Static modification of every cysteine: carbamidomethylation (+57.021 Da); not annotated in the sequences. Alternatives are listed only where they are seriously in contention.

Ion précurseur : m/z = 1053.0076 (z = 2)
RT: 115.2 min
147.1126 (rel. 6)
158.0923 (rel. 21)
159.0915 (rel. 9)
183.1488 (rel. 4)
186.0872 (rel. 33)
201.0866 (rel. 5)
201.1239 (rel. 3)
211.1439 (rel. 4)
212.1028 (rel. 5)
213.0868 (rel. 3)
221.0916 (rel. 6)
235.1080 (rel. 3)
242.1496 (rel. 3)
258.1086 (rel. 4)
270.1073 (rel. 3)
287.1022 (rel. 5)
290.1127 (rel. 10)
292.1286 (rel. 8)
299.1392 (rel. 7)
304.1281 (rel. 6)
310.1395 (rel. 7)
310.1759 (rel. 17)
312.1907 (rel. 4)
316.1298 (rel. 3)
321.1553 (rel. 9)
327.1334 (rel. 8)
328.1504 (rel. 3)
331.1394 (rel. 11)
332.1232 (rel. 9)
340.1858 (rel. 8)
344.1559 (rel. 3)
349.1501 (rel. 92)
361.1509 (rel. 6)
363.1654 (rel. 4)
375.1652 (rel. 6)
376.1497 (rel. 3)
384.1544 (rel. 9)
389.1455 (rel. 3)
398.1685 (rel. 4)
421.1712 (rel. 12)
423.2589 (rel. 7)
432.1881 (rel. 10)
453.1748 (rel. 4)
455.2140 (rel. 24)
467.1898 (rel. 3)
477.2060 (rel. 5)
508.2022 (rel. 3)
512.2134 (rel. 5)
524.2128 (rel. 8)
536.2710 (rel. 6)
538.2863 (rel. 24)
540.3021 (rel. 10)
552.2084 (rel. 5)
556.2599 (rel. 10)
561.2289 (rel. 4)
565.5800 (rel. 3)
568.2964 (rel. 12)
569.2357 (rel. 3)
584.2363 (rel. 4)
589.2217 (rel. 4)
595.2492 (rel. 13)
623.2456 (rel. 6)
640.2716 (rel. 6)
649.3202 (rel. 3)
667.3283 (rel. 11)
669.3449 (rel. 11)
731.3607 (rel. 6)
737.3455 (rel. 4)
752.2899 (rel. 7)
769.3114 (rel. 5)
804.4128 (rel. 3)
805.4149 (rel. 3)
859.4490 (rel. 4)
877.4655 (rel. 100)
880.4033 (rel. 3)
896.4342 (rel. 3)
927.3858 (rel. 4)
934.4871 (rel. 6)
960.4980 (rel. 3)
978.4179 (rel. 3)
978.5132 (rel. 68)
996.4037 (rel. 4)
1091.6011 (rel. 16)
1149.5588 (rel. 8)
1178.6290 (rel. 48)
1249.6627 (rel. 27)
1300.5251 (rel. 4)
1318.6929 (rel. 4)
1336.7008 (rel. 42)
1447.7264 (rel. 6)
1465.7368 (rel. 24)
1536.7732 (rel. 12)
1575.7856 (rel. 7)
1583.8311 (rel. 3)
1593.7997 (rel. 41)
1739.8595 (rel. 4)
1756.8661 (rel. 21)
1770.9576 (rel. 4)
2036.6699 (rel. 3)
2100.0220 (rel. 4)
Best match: NAYYGAESASITPLEDLYK
Posterior probability: 0.99
Calculated monoisotopic mass: 2104.0001 Da; Precursor mass error: +0.3 ppm; Matched intensity: 78%
Peak annotations:
877.4655	y7
349.1501	b3
978.5132	y8
1178.6290	y10
1336.7008	y12
1593.7997	y15
186.0872	b2
1249.6627	y11
1465.7368	y13
538.2863	y4
455.2140	internal PLED
1756.8661	y16
158.0923	a2
310.1759	y2
1091.6011	y9
1536.7732	y14
568.2964	internal PLEDL
421.1712	internal YGAE
331.1394	b3-H2O
667.3283	y5
384.1544	internal YYG
332.1232	b3-NH3
321.1553	a3
340.1858	internal PLE
327.1334	internal YY
292.1286	internal YGA
299.1392	internal YY-CO
423.2589	y3
1575.7856	y15-H2O
752.2899	b7-NH3
623.2456	b6-NH3
147.1126	y1
640.2716	b6
1447.7264	y13-H2O
731.3607	internal PLEDLY
221.0916	internal YG
512.2134	b4
201.0866	internal AE
552.2084	b5-NH3
769.3114	b7
1318.6929	y12-H2O
996.4037	b10-H2O
927.3858	b9
859.4490	y7-H2O
398.1685	internal AYY
258.1086	internal GAE
211.1439	internal PL
183.1488	internal PL-CO
312.1907	internal ITP
201.1239	internal SI
569.2357	b5
649.3202	y5-H2O
235.1080	internal AY
960.4980	y8-H2O

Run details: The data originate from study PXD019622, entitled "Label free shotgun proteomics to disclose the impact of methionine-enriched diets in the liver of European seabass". The sample under study is from Dicentrarchus labrax. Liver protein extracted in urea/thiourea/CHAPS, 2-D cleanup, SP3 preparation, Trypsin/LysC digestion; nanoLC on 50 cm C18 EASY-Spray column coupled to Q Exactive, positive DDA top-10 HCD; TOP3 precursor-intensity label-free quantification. The sample: material: liver; time: 85 days of feeding. Protease for the digest: trypsin. The measurements were made on Q Exactive.